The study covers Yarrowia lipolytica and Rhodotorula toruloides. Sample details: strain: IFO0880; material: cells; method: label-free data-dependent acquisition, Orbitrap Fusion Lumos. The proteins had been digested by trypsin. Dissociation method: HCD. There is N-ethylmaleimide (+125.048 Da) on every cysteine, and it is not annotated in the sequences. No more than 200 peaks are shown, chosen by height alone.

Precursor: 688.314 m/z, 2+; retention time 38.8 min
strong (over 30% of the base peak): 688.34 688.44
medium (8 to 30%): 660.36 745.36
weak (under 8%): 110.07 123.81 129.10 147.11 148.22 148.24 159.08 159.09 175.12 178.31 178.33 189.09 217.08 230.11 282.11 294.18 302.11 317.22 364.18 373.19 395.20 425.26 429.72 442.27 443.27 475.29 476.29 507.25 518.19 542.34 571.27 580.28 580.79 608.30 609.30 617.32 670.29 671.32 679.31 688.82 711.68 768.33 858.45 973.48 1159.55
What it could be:
- SEWDLHTGSSTR | 0.99
Mods: none; Chemical formula: C57H86N18O22; Calculated monoisotopic mass: 1374.6164 Da; Share of listed intensity explained: 21%; Backbone bonds with an ion: 7 of 11; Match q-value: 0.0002; Neutral mass: 1374.613 Da; Cleavage: one end was not made by the enzyme; Order taken from the database: S1-E2, G8-T11
Marked peaks:
mz,ion
110.07,Imm-H
159.08,int(TG)
159.09,Imm-W
175.12,y1
189.09,a2
217.08,b2
302.11,int(WD)
364.18,y7-H2O 2+
373.19,y7 2+
429.72,y8 2+
507.25,y5
518.19,b4
571.27,y10-H2O 2+
580.28,y10 2+
608.30,y6
679.31,prec-H2O 2+
745.36,y7
768.33,b6
858.45,y8
973.48,y9
1159.55,y10